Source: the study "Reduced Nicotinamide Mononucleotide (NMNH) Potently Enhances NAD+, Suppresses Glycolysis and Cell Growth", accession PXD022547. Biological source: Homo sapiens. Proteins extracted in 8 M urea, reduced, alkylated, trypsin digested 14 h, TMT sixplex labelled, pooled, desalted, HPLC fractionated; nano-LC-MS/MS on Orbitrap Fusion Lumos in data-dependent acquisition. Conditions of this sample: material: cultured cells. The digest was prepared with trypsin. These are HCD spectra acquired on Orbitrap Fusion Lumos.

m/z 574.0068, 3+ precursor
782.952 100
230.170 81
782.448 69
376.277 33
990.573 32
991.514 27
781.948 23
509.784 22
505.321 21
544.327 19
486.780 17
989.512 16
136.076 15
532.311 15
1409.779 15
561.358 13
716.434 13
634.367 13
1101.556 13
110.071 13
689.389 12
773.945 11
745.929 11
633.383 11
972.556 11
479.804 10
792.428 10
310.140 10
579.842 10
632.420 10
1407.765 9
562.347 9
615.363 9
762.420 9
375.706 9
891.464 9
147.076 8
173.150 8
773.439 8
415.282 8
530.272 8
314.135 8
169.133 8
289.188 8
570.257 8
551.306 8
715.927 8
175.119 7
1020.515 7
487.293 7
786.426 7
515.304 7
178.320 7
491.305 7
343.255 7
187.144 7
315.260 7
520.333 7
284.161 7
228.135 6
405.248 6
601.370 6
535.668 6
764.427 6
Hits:
1. (tmt)-IK(tmt)EEEAAK(tmt)D [strong, 90%]
PTMs: a TMT 6/10/11-plex tag on the N-terminus, a TMT 6/10/11-plex tag on K2 and a TMT 6/10/11-plex tag on K8 | Chemical formula: C67[13C]12H133N14[15N]3O24 | Calculated monoisotopic mass: 1719.0023 Da | Bond coverage: 7 of 8 | Source protein: DNA (cytosine-5)-methyltransferase 1 (DNMT1, P26358) | Protein positions: 1608-1616 | Species: Homo sapiens | Observed mass: 1718.999 Da | Order taken from the database: K8-D9
Annotation: 230.170 -> cleaved tag; 315.260 -> a1; 343.255 -> b1; 415.282 -> b3(2+); 479.804 -> b4(2+); 491.305 -> y2; 544.327 -> b5(2+); 562.347 -> y3; 579.842 -> b6(2+); 615.363 -> b7(2+); 633.383 -> y4; 689.389 -> y8(2+); 762.420 -> y5; 891.464 -> y6; 1020.515 -> y7